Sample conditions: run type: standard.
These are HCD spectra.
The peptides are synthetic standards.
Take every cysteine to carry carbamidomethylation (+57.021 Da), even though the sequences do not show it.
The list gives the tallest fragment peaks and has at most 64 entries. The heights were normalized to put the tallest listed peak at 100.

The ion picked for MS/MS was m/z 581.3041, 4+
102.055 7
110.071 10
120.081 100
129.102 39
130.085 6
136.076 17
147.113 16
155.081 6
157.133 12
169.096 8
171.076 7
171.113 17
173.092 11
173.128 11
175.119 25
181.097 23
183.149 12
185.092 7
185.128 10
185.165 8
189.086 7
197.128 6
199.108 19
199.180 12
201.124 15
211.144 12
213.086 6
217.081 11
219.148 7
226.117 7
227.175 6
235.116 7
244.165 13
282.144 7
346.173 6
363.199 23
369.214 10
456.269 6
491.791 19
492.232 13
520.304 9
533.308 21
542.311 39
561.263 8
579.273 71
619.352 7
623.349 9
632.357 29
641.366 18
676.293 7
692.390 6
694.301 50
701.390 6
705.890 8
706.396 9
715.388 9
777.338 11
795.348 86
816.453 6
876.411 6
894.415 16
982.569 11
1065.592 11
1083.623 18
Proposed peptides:
1. KDLRSPLTATPTFVTDSESTR	0.99
Modifications: none
Theoretical neutral mass: 2321.1863 Da
Mass error: +0.4 ppm
Measured neutral mass: 2321.187 Da
Labelled peaks: imm(E) = 102.055; imm(F) = 120.081; internal TA-H2O = 155.081; internal ST-H2O = 171.076; internal TP-CO = 171.113; internal TA = 173.092; internal VT-CO = 173.128; y(1) = 175.119; internal TP-H2O = 181.097; internal PL-CO = 183.149; internal SP = 185.092; internal ST = 189.086; internal TP = 199.108; internal VT = 201.124; internal PL = 211.144; internal TD = 217.081; b(2)-H2O = 226.117; y(3)-NH3 = 346.173; y(3) = 363.199; b(8)++ = 456.269; b(9)++ = 491.791; b(10)-H2O++ = 533.308; b(10)++ = 542.311; y(5)-H2O = 561.263; y(5) = 579.273; b(12)-H2O++ = 632.357; b(12)++ = 641.366; y(6)-H2O = 676.293; y(6) = 694.301; b(13)-H2O++ = 705.890; b(13)-H2O++ isotope = 706.396; y(7)-H2O = 777.338; y(7) = 795.348; y(8)-H2O = 876.411; y(8) = 894.415; b(9) = 982.569; b(10) = 1083.623